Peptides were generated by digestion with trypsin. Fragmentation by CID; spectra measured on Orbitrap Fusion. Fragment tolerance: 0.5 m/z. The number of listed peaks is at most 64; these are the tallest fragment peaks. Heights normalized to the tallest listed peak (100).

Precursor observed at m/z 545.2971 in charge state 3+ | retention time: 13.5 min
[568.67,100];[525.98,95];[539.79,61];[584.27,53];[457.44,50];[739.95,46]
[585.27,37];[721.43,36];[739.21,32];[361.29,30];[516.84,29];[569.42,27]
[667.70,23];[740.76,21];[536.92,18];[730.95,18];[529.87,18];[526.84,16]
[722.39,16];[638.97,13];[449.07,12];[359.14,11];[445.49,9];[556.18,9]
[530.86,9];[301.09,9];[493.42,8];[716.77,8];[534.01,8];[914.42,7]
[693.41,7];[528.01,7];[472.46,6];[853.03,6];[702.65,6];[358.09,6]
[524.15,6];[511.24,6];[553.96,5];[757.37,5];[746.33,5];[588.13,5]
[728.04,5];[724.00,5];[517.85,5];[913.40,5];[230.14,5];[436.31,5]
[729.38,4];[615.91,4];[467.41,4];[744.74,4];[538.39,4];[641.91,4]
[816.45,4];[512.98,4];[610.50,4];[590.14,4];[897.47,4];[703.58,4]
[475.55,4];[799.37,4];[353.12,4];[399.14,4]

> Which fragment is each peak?
| m/z | ion |
|---|---|
| 525.98 | y9++ |
| 584.27 | b4 |
| 457.44 | y8++ |
| 721.43 | b5 |
| 361.29 | b5++ |
| 516.84 | y9-H2O++ |
| 667.70 | y12++ |
| 722.39 | b5 13C |
| 638.97 | y11++ |
| 359.14 | y3 |
| 445.49 | b7++ or y12+++ |
| 301.09 | b1 |
| 358.09 | b2 |
| 913.40 | y8 |
| 816.45 | y7 |

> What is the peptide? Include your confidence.
- (+229.16)-AGPEHPAMVRPSR (confident, 99%)

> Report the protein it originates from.
Ras-interacting protein 1 (RASIP1, Q5U651), residues 442 to 454.